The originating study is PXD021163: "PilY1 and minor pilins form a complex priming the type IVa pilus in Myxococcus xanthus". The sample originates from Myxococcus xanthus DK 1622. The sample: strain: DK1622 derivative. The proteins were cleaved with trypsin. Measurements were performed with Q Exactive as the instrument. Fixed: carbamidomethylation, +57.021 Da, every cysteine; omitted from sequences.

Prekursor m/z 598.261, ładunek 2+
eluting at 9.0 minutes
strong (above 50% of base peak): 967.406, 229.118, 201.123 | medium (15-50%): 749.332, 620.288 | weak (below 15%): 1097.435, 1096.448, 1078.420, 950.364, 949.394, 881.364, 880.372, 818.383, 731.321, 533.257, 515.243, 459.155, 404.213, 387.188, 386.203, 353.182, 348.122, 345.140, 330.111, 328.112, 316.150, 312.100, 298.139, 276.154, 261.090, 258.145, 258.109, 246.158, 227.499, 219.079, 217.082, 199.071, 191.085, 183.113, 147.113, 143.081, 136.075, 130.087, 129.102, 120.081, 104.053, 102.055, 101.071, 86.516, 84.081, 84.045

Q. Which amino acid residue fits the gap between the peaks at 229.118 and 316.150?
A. The peaks are 87.032 apart, matching serine (S) with residue mass 87.032.

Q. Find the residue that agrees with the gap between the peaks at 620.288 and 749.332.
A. Between the peaks lies a gap of 129.044, matching glutamate (E), for which the residue mass is 129.043.

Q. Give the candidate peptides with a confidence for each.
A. VESMESEQEK
Confidence: 99%

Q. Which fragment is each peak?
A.
m/z 201.123: a2+
m/z 967.406: y8+
m/z 229.118: b2+
m/z 749.332: y6+
m/z 620.288: y5+
m/z 102.055: immonium E
m/z 316.150: b3+
m/z 880.372: y7+
m/z 404.213: y3+
m/z 1096.448: y9+
m/z 191.085: int SM-CO
m/z 533.257: y4+
m/z 104.053: immonium M
m/z 731.321: y6-H2O+
m/z 387.188: y3-NH3+
m/z 298.139: b3-H2O+
m/z 386.203: y3-H2O+
m/z 261.090: int ME
m/z 217.082: int ES
m/z 276.154: y2+
m/z 147.113: y1+
m/z 101.071: immonium Q
m/z 258.109: int EQ
m/z 84.045: immonium E-H2O
m/z 348.122: int ESM
m/z 219.079: int SM
m/z 199.071: int ES-H2O
m/z 515.243: y4-H2O+
m/z 129.102: y1-H2O+
m/z 84.081: immonium K-NH3
m/z 330.111: int ESM-H2O
m/z 949.394: y8-H2O+
m/z 258.145: y2-H2O+
m/z 345.140: int SEQ
m/z 130.087: y1-NH3+

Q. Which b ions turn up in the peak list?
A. b2 and b3.

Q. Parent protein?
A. Electron transfer flavoprotein subunit beta (etfB, Q1CZW6), residues 145 to 154.